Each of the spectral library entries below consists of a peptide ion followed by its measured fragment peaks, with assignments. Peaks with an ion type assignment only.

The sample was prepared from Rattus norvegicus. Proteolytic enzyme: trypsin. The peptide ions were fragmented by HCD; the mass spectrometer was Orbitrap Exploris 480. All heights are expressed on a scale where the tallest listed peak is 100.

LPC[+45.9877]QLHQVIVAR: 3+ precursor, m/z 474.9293
(110.071 16) [immonium H]
(175.120 13) [y1]
(183.150 14) [a2]
(211.145 7) [b2]
(246.156 10) [y2]
(345.224 28) [y3]
(375.116 24) [internal PC[+45.9877]Q]
(411.751 22) [y7^2+]
(437.234 100) [y11^3+]
(458.308 38) [y4]
(468.296 10) [y8^2+]
(488.195 7) [b4]
(523.808 19) [y9-NH3^2+]
(532.326 11) [y9^2+]
(557.378 39) [y5]
(598.305 10) [y10-NH3^2+]
(606.821 87) [y10^2+]
(625.261 10) [internal PC[+45.9877]QLH]
(646.838 12) [y11-NH3^2+]
(655.347 88) [y11^2+]
(685.435 43) [y6]
(753.317 8) [internal PC[+45.9877]QLHQ]
(822.495 42) [y7]
(935.569 17) [y8]
ID confidence: very strong